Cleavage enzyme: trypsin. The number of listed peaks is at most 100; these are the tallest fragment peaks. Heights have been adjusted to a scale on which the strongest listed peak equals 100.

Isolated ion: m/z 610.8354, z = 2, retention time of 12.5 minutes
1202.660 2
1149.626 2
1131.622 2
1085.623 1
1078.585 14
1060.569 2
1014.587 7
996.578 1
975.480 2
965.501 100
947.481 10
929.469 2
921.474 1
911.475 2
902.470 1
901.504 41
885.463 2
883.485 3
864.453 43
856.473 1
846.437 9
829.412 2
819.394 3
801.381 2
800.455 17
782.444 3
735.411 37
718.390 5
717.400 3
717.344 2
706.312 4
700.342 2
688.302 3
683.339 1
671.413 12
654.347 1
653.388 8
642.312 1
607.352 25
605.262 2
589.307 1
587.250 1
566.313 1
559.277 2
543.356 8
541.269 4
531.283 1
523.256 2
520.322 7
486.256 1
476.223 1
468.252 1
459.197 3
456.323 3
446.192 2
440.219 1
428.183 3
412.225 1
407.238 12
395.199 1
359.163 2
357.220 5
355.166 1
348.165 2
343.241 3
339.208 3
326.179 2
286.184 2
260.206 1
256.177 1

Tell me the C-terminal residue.
Lysine, K.

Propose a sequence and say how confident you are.
1. AAITEQSIM[Oxidation]LK (confidence 99%)

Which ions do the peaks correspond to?
y3+ 407.238
y4+ 520.322
y5+ 607.352
y6+ 735.411
y7+ 864.453
y8+ 965.501
y9+ 1078.585
y10+ 1149.626
b4+ 357.220
b5+ 486.256
y4-CH4SO+ 456.323
y5-CH4SO+ 543.356
y6-CH4SO+ 671.413
y6-H2O+ 717.400
y6-NH3+ 718.390
y7-CH4SO+ 800.455
y7-H2O+ 846.437
y8-CH4SO+ 901.504
y8-H2O+ 947.481
y9-CH4SO+ 1014.587
y9-H2O+ 1060.569
y9-NH3++ 531.283
y10-CH4SO+ 1085.623
y10-H2O+ 1131.622
y10-H2O++ 566.313
b4-H2O+ 339.208
b5-H2O+ 468.252
b7-H2O+ 683.339
TEQS internal 446.192
QSIM[Oxidation] internal 476.223

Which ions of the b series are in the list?
b4 and b5.